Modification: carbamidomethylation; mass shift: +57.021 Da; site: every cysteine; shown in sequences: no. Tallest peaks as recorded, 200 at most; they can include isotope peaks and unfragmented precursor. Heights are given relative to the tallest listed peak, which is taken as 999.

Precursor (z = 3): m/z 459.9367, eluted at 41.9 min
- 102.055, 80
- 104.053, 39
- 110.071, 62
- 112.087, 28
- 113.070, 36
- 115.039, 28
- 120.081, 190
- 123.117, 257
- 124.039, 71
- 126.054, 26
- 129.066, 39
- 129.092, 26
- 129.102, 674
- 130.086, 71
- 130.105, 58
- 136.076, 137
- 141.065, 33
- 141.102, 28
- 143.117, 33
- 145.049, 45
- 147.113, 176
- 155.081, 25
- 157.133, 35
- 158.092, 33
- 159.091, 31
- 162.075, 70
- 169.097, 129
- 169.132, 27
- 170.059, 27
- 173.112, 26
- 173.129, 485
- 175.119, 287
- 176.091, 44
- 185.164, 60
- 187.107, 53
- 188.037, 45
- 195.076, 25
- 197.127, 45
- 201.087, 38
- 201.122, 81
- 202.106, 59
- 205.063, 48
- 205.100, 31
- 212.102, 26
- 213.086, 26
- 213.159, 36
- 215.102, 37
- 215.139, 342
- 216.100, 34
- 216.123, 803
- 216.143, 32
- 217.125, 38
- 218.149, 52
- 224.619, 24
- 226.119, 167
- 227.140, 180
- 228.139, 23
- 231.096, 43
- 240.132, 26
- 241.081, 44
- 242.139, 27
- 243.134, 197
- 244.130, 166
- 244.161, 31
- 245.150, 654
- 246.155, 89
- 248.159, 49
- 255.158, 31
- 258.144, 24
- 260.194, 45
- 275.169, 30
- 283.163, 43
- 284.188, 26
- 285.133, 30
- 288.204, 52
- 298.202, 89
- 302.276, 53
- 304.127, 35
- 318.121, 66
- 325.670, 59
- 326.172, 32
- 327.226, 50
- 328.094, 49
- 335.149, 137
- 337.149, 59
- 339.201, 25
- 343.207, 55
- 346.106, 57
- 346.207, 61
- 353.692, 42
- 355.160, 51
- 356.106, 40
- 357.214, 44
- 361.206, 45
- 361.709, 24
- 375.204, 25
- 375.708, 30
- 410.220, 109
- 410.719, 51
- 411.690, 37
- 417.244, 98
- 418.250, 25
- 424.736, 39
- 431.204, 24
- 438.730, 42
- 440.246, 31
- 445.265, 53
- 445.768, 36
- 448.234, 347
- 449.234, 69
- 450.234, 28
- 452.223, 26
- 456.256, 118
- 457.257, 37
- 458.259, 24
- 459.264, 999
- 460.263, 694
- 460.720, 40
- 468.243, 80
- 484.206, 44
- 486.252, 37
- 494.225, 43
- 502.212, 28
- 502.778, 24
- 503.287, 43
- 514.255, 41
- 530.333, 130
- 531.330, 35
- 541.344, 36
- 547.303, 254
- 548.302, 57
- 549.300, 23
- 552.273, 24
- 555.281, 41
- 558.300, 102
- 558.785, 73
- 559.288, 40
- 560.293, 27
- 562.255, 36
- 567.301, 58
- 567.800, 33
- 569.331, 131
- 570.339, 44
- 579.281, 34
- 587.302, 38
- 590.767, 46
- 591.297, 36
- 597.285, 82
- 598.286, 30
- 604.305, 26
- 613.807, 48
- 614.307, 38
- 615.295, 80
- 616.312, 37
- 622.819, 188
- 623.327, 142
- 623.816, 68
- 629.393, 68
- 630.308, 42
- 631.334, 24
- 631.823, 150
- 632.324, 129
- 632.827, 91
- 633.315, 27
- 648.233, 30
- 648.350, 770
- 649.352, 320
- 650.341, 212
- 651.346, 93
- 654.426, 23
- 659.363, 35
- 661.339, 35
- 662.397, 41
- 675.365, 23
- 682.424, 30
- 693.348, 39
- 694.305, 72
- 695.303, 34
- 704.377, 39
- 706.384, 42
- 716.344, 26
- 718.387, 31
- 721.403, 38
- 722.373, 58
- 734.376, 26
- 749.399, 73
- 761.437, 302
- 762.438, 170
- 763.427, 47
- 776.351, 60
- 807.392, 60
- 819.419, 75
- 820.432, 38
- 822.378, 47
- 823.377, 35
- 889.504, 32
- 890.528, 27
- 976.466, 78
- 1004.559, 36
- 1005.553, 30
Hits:
1. HRDALGVVLAAGAK [fairly high, 90%]
Mass error: -0.4 ppm
Matched intensity: 13%
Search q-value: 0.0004
Taxon: Ectocarpus siliculosus
Observed mass: 1376.788 Da
Residues the ladder does not order: H1-D3, A4-G6
Peak assignments: 110.071 immonium H, 112.087 immonium R-NH3, 129.102 y1-H2O, 130.086 y1-NH3, 130.105 y1-H2O isotope, 147.113 y1, 201.122 y2-NH3, 205.100 b3²⁺, 218.149 y2, 258.144 y3-NH3, 275.169 y3, 325.670 b6²⁺, 326.172 b6²⁺ isotope, 346.207 y4, 375.204 b7²⁺, 417.244 y5, 418.250 y5 isotope, 424.736 b8²⁺, 530.333 y6, 629.393 y7, 633.315 b6-NH3, 650.341 b6, 651.346 b6 isotope, 721.403 a7, 749.399 b7
Probable second peptide in the scan: IEEDKITVICR/3 at m/z 459.25, with 175.119 y1, 243.134 b2, 335.149 y2, 448.234 y3, 547.303 y4, 615.295 b5, 648.350 y5

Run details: Taxon: Ectocarpus siliculosus. Experimental condition: strain: Ec32; material: histones from isolated nuclei; extract: acid-extracted histones, SDS-PAGE gel band, protease digest. The protein sample was treated with trypsin for digestion. Spectra were acquired by HCD fragmentation; the instrument was Q Exactive HF-X.